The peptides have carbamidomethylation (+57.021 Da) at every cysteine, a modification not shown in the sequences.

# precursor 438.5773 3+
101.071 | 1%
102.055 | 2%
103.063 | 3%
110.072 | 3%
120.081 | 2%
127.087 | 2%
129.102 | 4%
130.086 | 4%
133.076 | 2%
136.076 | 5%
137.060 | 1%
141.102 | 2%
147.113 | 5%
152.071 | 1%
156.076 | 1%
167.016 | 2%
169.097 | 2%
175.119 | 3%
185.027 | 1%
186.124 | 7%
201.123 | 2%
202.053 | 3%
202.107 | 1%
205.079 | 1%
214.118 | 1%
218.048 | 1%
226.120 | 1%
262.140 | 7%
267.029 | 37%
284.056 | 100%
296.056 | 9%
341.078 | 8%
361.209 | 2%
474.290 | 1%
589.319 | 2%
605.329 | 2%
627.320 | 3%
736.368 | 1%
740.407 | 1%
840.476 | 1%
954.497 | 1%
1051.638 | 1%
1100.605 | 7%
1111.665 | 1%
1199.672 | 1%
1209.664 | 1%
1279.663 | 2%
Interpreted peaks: y1 at 147.113, y2 at 262.140, y3 at 361.209, y4 at 474.290, y5 at 589.319, y9 at 1100.605, y10 at 1199.672, b2 at 214.118, y1-H2O at 129.102, y1-NH3 at 130.086, a2 at 186.124, imm Q at 101.071
Plausible peptides:
  NVNRLQDLVDK (90%)
PTMs: none | Calculated monoisotopic mass: 1312.7099 Da | Intensity explained: 17% | Order not shown by the fragments: N3-Q6

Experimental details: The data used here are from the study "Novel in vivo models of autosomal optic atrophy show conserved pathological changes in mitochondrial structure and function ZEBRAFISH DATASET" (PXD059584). Material from Danio rerio was analysed. Experimental condition: material: larval heads. The protein sample was treated with trypsin for digestion. For these measurements the instrument was Q Exactive. Processing: isotope clusters collapsed and converted to charge 1; other peaks left as measured.